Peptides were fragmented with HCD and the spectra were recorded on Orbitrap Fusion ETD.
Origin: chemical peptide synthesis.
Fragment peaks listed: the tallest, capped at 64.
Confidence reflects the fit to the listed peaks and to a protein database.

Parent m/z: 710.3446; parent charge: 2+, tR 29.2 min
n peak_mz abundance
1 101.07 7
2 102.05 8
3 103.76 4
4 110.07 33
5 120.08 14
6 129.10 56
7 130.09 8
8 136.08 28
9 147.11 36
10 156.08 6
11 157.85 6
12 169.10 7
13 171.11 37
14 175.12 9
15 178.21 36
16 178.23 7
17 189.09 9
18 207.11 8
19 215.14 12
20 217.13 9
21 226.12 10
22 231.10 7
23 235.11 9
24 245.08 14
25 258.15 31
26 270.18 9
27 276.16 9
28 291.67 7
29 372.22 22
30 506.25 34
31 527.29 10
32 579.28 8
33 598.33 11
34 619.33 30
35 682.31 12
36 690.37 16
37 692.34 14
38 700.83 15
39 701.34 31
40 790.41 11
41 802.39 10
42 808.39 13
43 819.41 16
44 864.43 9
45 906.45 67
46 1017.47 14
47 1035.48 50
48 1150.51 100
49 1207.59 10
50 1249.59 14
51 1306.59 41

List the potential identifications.
LGVDESEALTEEK
Match confidence: near certain

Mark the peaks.
102.05 -> imm. E, 129.10 -> y1-H2O, 130.09 -> y1-NH3, 147.11 -> y1, 171.11 -> b2, 215.14 -> internal LT, 231.10 -> internal TE, 245.08 -> internal DE, 258.15 -> y2-H2O, 270.18 -> b3, 276.16 -> y2, 506.25 -> y4, 619.33 -> y5, 690.37 -> y6, 701.34 -> precursor-H2O 2+, 802.39 -> y7-NH3, 819.41 -> y7, 906.45 -> y8, 1017.47 -> y9-H2O, 1035.48 -> y9, 1150.51 -> y10, 1249.59 -> y11, 1306.59 -> y12

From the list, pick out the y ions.
y1, y2, y4, y5, y6, y7, y8, y9, y10, y11 and y12.

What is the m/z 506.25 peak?
m/z 506.25: y4, the last 4 residues (TEEK), charge 1+.

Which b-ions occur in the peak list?
b2 and b3.